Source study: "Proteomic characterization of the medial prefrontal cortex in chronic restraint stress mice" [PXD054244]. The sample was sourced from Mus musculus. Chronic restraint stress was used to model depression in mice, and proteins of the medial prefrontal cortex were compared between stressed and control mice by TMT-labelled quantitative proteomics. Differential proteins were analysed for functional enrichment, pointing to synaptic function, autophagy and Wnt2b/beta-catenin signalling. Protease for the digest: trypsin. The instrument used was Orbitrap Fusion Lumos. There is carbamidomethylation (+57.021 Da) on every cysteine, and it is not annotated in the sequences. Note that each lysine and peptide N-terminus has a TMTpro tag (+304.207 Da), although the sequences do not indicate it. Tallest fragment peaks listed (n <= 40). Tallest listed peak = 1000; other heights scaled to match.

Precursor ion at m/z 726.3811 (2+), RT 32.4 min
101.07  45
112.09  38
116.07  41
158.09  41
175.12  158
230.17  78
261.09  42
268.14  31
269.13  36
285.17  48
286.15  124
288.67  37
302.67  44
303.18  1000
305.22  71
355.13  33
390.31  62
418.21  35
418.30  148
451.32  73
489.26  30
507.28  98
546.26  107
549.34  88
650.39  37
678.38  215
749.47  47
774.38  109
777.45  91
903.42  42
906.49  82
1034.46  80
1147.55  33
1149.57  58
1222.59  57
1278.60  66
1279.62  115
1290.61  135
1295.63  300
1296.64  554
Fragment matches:
175.12: y1 +R
303.18: y2 +Q
418.21: y3 +D
546.26: y4 +Q
774.38: y6 +VE
903.42: y7 +E
1034.46: y8 +M
418.30: b1 +L
549.34: b2 +M
678.38: b3 +E
777.45: b4 +V
906.49: b5 +E
158.09: y1-17
285.17: y2-18
286.15: y2-17
390.31: a1
650.39: a3
261.09: internal ME
101.07: Imm-Q
112.09: Imm-R-17
305.22: tag ion
Top hit: LMEVEQDQR
Confidence: 99%
Alternatives: none
Formula: C54[13C]7H103N15[15N]2O21S; Calculated mass: 1450.7411 Da; Precursor mass error: +4.5 ppm; Protein match: CaM kinase-like vesicle-associated protein (Camkv, Q3UHL1)